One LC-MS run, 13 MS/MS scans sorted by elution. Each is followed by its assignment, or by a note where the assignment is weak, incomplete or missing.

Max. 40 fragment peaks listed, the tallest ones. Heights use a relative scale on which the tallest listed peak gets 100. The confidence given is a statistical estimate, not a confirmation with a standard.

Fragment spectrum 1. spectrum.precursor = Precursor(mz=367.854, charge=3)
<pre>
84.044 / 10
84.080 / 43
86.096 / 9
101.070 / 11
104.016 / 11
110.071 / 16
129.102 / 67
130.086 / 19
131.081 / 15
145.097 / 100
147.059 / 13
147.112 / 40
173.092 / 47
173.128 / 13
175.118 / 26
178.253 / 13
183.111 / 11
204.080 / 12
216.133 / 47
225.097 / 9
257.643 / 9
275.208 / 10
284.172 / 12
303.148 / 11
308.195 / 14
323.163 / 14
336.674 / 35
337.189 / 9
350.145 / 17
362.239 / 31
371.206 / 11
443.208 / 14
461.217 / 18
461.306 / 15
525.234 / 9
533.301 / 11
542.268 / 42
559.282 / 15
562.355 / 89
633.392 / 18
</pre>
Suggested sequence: C[+71.0371]KGTVGNSHK
Certainty: very likely
Lower-ranked matches: none close
Precursor neutral mass: 1100.540 Da
Peaks accounted for:
  84.080 immonium K-NH3
  110.071 immonium H
  129.102 y1-H2O
  130.086 y1-NH3
  147.059 a1
  147.112 y1
  284.172 y2
  303.148 b2
  371.206 y3
  443.208 b4-H2O
  461.217 b4
  542.268 y5

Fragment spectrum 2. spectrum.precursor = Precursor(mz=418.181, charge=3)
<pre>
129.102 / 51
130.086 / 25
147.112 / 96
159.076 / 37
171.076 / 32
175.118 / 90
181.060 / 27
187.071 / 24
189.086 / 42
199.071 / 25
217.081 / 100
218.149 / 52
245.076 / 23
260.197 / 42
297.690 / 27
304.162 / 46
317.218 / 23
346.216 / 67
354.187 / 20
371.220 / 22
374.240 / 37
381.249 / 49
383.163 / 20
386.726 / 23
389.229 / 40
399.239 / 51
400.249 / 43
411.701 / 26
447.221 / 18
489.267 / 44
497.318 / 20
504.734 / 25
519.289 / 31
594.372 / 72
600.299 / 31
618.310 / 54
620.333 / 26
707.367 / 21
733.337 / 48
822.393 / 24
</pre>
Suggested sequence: DEDADSTTKDR
Certainty: near certain
Lower-ranked matches: none close
Modifications: none
Backbone bonds with an ion: 7 of 10
Precursor neutral mass: 1251.521 Da
Order taken from the database: D1-E2, T8-D10
Peaks accounted for:
  175.118 y1
  217.081 a2
  245.076 b2
  354.187 y6++
  411.701 y7++
  447.221 y8++
  504.734 y9++
  519.289 y4
  620.333 y5
  707.367 y6
  822.393 y7

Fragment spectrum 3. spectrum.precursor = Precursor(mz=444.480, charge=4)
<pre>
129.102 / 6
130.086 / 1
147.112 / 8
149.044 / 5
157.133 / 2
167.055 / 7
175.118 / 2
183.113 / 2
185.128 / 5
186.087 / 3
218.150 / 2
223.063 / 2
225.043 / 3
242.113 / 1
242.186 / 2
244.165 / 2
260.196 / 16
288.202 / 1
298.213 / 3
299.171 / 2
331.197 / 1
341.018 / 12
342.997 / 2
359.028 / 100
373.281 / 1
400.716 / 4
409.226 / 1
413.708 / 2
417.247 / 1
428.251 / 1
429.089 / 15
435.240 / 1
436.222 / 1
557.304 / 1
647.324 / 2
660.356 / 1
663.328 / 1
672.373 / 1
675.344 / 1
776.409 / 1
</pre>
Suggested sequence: QVSKPVDVENDAAM(ox)KK
Certainty: toss-up
Lower-ranked matches: none close
Precursor neutral mass: 1773.891 Da
Peaks accounted for:
  129.102 y1-H2O
  130.086 y1-NH3
  147.112 y1

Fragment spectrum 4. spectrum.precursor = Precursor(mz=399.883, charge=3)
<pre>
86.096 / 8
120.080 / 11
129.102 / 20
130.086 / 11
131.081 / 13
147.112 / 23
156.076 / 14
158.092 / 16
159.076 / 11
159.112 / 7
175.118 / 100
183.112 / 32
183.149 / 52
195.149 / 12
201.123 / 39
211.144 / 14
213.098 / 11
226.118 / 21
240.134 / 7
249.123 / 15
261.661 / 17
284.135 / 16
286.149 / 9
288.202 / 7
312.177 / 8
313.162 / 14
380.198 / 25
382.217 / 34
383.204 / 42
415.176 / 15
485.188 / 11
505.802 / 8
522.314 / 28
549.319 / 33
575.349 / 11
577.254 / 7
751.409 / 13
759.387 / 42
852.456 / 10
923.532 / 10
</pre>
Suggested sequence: EVPIPEEEKK
Certainty: toss-up
Lower-ranked matches: none close
Precursor neutral mass: 1196.627 Da
Peaks accounted for:
  86.096 immonium L/I
  129.102 y1-H2O
  130.086 y1-NH3
  147.112 y1
  201.123 a2
  380.198 y6++
  759.387 y6

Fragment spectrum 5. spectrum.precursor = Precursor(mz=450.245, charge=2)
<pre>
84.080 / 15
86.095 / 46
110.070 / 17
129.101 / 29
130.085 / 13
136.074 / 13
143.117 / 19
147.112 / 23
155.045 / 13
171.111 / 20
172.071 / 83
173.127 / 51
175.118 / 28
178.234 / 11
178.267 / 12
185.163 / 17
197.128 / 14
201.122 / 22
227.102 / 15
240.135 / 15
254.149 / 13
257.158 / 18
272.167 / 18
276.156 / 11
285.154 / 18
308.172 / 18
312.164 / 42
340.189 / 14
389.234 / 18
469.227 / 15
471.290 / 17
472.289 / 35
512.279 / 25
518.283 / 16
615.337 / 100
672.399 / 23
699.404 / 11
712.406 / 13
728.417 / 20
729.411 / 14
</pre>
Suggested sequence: GNLPELEK
Certainty: near certain
Lower-ranked matches: none close
Modifications: none
Backbone bonds with an ion: 6 of 7
Precursor neutral mass: 898.475 Da
Order taken from the database: G1-N2
Peaks accounted for:
  84.080 immonium K-NH3
  86.095 immonium L/I
  129.101 y1-H2O
  130.085 y1-NH3
  147.112 y1
  155.045 b2-NH3
  172.071 b2
  227.102 int. PE
  257.158 a3
  276.156 y2
  285.154 b3
  308.172 y5++
  389.234 y3
  469.227 int. PELE
  518.283 y4
  615.337 y5
  728.417 y6

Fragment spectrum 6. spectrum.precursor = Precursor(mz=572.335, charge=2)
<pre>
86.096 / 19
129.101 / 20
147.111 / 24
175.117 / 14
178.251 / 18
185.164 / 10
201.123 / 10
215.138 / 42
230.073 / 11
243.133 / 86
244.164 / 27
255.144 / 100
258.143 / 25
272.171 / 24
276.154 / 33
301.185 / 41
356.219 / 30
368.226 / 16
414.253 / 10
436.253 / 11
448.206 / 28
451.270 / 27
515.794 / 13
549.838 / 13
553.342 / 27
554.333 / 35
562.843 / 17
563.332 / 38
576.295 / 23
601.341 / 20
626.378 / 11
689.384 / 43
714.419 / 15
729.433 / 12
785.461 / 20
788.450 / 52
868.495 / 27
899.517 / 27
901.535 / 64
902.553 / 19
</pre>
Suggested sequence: LEIVLKGDEK
Certainty: near certain
Lower-ranked matches: none close
Modifications: none
Backbone bonds with an ion: 8 of 9
Precursor neutral mass: 1142.655 Da
Order taken from the database: G7-D8
Peaks accounted for:
  86.096 immonium L/I
  129.101 y1-H2O
  147.111 y1
  215.138 a2
  243.133 b2
  258.143 y2-H2O
  276.154 y2
  356.219 b3
  448.206 y4
  451.270 y8++
  515.794 y9++
  563.332 p-H2O++
  576.295 y5
  689.384 y6
  788.450 y7
  901.535 y8

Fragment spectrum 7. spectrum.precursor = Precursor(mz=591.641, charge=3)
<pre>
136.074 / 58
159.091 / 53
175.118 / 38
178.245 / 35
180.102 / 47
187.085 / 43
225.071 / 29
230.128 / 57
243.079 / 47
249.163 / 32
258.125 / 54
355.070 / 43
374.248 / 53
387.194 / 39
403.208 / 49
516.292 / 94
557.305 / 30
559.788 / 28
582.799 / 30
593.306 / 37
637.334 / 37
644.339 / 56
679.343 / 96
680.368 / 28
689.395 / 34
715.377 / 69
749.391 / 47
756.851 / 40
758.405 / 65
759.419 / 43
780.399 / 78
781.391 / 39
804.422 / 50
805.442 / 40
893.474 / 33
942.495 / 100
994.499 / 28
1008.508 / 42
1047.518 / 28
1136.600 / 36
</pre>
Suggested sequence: AWELHKDITYLNNR
Certainty: near certain
Lower-ranked matches: none close
Modifications: none
Backbone bonds with an ion: 10 of 13
Precursor neutral mass: 1771.901 Da
Order taken from the database: A1-W2, E3-L4
Peaks accounted for:
  136.074 immonium Y
  159.091 immonium W
  175.118 y1
  230.128 a2
  258.125 b2
  403.208 y3
  516.292 y4
  637.334 y10++
  679.343 y5
  749.391 y12-H2O++
  758.405 y12++
  780.399 y6
  893.474 y7
  1008.508 y8
  1136.600 y9

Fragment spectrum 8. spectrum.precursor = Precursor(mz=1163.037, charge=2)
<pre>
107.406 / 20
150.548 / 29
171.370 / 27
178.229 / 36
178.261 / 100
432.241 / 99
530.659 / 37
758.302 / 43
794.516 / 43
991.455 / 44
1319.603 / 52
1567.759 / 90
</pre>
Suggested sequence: DPM(ox)GNNITFSGLANATDSAPTSK
Certainty: toss-up
Lower-ranked matches: none close
Precursor neutral mass: 2324.059 Da
Peaks accounted for:
  432.241 y4
  758.302 b7
  991.455 y10
  1567.759 y16

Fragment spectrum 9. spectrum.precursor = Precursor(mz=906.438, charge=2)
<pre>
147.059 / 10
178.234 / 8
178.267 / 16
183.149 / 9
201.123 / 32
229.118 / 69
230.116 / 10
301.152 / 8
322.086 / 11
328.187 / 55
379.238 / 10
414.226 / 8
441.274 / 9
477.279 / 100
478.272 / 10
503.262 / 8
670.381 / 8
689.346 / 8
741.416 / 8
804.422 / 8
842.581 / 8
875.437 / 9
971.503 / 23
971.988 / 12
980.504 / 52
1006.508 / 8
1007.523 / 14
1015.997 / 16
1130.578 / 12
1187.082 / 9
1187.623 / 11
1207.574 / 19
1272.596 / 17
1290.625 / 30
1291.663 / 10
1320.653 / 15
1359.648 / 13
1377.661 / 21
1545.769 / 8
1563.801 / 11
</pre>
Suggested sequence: AVC[+71.0371]M[+15.9949]LSNTTSIAEAWK
Certainty: toss-up
Lower-ranked matches: none close
Precursor neutral mass: 1810.861 Da
Peaks accounted for:
  804.422 y7
  1006.508 y9
  1207.574 y11

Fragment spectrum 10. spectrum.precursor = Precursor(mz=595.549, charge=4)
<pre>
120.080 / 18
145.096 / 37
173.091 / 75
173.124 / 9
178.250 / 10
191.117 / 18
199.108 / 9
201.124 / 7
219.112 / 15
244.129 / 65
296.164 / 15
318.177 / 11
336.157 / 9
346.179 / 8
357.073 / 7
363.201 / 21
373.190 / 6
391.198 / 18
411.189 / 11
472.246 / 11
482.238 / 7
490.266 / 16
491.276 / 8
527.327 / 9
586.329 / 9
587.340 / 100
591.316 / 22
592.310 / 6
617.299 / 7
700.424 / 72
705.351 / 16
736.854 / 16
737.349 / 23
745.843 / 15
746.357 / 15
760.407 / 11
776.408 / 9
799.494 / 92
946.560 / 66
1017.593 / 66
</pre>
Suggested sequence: EEFDDKLKELQDIANPIM(ox)SK
Certainty: toss-up
Lower-ranked matches: none close
Precursor neutral mass: 2378.167 Da
Peaks accounted for:
  120.080 immonium F
  296.164 y5++
  591.316 y5
  705.351 y6
  736.854 b12-H2O++
  737.349 b12-NH3++
  745.843 b12++
  776.408 y7

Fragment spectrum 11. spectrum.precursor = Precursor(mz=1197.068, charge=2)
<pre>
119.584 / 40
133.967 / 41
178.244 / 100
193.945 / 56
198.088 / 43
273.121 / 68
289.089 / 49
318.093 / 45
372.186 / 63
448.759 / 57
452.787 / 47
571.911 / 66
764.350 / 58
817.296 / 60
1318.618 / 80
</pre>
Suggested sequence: GTNVLM[+15.9949]ADGSIEC[+71.0371]IENIEVGNK
Certainty: toss-up
Lower-ranked matches: none close
Precursor neutral mass: 2392.121 Da
Peaks accounted for:
  273.121 b3
  372.186 b4
  1318.618 y11

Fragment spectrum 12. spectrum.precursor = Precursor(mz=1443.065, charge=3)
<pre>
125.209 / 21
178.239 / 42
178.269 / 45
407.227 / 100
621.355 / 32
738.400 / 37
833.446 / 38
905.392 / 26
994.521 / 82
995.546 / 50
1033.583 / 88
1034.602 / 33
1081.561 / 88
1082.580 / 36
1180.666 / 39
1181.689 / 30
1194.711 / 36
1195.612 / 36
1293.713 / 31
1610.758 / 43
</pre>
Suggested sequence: AAIRDPNPVVFLENELLYGESFEISEEALSPEFTLPYK
Certainty: toss-up
Lower-ranked matches: none close
Precursor neutral mass: 4326.173 Da
Peaks accounted for:
  407.227 y3
  621.355 y5
  738.400 b7
  833.446 b15++
  994.521 y8
  1033.583 b10
  1081.561 y9
  1180.666 b11
  1293.713 b12

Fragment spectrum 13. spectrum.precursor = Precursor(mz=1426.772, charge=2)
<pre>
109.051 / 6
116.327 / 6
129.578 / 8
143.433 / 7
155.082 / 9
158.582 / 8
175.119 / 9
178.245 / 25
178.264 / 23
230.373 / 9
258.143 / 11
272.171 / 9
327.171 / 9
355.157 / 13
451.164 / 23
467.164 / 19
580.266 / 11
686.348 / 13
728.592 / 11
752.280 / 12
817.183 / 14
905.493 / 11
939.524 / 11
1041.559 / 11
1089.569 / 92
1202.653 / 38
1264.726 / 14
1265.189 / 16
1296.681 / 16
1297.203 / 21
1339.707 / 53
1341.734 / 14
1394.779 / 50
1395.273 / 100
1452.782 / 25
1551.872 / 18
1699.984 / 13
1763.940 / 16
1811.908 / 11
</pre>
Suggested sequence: FLPAADALLEM(ox)IVLHLPSPVTAQAYR
Certainty: very likely
Lower-ranked matches: none close
Modifications: oxidation on M11
Backbone bonds with an ion: 10 of 25
Precursor neutral mass: 2851.529 Da
Order taken from the database: F1-L2, P3-A7, L8-E10, M11-I12, P17-S18, P19-Y25
Peaks accounted for:
  175.119 y1
  686.348 b7
  905.493 y8
  1041.559 b10
  1089.569 y10
  1202.653 y11
  1296.681 y24++
  1339.707 y12
  1394.779 p-CH4SO++
  1395.273 p-CH4SO++ iso1
  1452.782 y13
  1551.872 y14
  1699.984 b16-CH4SO

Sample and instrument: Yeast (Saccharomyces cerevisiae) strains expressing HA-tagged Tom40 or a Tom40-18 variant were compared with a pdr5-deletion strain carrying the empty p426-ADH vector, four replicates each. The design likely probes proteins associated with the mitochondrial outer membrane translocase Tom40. Experimental condition: organism: Saccharomyces cerevisiae. Protease: trypsin. MS2 fragmentation method: HCD.